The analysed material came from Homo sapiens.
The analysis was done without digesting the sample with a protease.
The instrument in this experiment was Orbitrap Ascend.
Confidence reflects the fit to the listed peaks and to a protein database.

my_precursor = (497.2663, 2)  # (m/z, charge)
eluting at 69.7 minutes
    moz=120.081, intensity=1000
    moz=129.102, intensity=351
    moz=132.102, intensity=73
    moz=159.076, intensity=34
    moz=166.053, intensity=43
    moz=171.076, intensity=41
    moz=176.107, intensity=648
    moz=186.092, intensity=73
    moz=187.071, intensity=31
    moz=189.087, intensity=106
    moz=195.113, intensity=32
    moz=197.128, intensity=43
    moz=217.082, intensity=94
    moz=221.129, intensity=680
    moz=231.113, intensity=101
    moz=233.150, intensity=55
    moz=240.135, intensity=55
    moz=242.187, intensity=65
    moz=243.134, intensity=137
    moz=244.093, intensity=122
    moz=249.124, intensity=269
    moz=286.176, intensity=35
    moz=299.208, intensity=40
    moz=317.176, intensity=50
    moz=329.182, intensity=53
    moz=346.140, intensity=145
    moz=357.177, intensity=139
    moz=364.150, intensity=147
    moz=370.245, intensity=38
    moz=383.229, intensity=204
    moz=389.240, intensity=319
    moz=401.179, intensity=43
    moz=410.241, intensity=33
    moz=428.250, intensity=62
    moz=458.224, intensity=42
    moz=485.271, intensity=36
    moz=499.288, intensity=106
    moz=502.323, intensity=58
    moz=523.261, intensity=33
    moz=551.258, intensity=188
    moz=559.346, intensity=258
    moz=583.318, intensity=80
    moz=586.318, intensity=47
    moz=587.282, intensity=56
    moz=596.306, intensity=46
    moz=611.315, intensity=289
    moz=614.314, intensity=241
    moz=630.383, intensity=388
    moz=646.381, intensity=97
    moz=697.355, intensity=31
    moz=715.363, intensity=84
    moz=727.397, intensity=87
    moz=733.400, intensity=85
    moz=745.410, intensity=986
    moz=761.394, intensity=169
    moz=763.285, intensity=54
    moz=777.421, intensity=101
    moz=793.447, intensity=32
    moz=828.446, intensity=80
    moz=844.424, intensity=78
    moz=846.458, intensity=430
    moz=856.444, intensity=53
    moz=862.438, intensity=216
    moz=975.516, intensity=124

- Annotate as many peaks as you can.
  132.10 y(1) +L, 389.24 y(3) +KE, 502.32 y(4) +L, 559.35 y(5) +G, 630.38 y(6) +A, 745.41 y(7) +D, 846.46 y(8) +T, 249.12 b(2) +FT, 364.15 b(3) +D, 862.44 b(8), 243.13 y(2)-H2O, 727.40 y(7)-H2O, 828.45 y(8)-H2O, 231.11 b(2)-H2O, 346.14 b(3)-H2O, 587.28 b(6)-H2O, 844.42 b(8)-H2O, 221.13 a(2), 159.08 int DA-CO, 187.07 int DA, 189.09 int TD-CO, 217.08 int TD, 242.19 int LK, 244.09 int DAG, 299.21 int GLK, 357.18 int DAGL, 370.25 int AGLK, 428.25 int GLKE, 120.08 imm F

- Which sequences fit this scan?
  * FTDAGLKEL	confident, 99%

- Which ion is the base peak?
  The annotation at m/z 120.081 is imm F, which stands for the immonium ion of phenylalanine.

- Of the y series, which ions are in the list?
  y1, y3, y4, y5, y6, y7 and y8.

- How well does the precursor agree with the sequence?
  The theoretical m/z is 497.2662, which gives an error of +0.2 ppm.

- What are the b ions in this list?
  b2, b3 and b8.